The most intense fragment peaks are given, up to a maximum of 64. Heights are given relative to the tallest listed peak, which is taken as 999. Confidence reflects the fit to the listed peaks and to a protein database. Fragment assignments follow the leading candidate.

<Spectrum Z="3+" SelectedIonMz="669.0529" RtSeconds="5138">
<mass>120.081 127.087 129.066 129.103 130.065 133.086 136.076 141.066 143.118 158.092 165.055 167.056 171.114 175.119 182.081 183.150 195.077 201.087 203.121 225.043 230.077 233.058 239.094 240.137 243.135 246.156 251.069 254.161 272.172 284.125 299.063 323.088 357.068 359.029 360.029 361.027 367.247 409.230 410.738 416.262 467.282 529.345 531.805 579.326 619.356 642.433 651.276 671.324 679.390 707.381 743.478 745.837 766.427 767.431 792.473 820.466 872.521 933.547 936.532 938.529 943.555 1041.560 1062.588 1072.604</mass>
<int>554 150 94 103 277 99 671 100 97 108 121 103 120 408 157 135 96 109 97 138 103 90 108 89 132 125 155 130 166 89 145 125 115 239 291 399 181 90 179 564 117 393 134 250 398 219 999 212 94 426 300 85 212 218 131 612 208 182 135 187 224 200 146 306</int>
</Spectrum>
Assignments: 175.119 y1 | 246.156 y2 | 416.262 y4 | 529.345 y5 | 642.433 y6 | 743.478 y7 | 872.521 y8 | 943.555 y9 | 1072.604 y10 | 254.161 b2 | 367.247 b3 | 579.326 b5 | 707.381 b6 | 820.466 b7 | 410.738 b7++ | 933.547 b8 | 467.282 b8++ | 1062.588 b9 | 531.805 b9++ | 158.092 y1-NH3 | 679.390 a6 | 792.473 a7
Likeliest peptide: RPLPDQLLEAETLLGLAR, 99%
Mods: none
Share of listed intensity explained: 40%
Bonds covered: 14 of 17
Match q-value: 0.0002
From protein: Uncharacterized protein (PTSG_07709, F2UHJ3)
Residues: 819-836
Order not fixed by the main ion series: R1-P2, P4-D5, G15-L16

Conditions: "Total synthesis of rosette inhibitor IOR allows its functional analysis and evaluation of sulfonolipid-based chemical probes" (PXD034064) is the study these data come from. The digestion used trypsin.